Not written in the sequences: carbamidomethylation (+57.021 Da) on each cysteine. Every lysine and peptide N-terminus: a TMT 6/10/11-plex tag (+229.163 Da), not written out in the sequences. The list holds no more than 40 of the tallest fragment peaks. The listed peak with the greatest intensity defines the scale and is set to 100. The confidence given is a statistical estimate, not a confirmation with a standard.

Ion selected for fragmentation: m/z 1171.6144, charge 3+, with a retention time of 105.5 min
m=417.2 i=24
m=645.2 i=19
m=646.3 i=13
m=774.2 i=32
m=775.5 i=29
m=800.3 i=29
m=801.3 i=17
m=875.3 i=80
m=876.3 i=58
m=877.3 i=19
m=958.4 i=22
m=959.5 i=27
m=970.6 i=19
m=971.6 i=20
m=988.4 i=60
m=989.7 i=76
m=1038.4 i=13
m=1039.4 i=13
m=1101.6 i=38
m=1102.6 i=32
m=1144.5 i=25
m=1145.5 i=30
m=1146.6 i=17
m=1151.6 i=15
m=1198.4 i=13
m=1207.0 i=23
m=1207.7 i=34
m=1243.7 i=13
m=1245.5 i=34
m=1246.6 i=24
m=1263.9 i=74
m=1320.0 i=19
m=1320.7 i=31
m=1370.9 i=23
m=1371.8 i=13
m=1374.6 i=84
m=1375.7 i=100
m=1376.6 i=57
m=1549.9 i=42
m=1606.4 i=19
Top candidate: SPSWISASVTEPLEQVEAEAALLTEEVLER
Match confidence: probable, 90%
Chemical formula: C152[13C]4H251N36[15N]O54
Calculated monoisotopic mass: 3511.8137 Da
Bond coverage: 13 of 29
Source protein: A-kinase anchor protein 12 (AKAP12, Q02952)
Location: 910-939
Observed mass: 3511.821 Da
Stretches of unproven order: S1-P2, S3-I5, S6-A7, S8-V9, P12-E19, E26-V27, L28-R30
Assignments:
mz,ion
417.2,y3
645.2,y5
774.2,y6
875.3,y7
988.4,y8
1101.6,y9
1243.7,y11
1549.9,y28²⁺
800.3,b5
958.4,b7
1144.5,b9
1245.5,b10
1374.6,b11
1207.0,b21²⁺
1320.0,b23²⁺
801.3,b5+i
1102.6,y9+i
1246.6,b10+i

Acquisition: Biological source: Homo sapiens. Doxycycline-induced AT1R-APEX cells, biotin-phenol/H2O2 labeling, TCA precipitation, streptavidin enrichment, LysC/trypsin on-bead digestion, SL-TMT labeling and pooling, Sep-Pak C18; Orbitrap Fusion / Fusion Lumos LC-MS/MS. Recorded for this sample: material: cells (streptavidin-enriched proximity-labeled proteins); genotype: doxycycline-inducible AT1R-APEX overexpression; extract: biotin-streptavidin enrichment; method: TMT multiplexed labeling, Orbitrap. The digestion used trypsin. For these spectra the fragmentation method was CID. The fragment scans are low resolution (about ±0.5 m/z).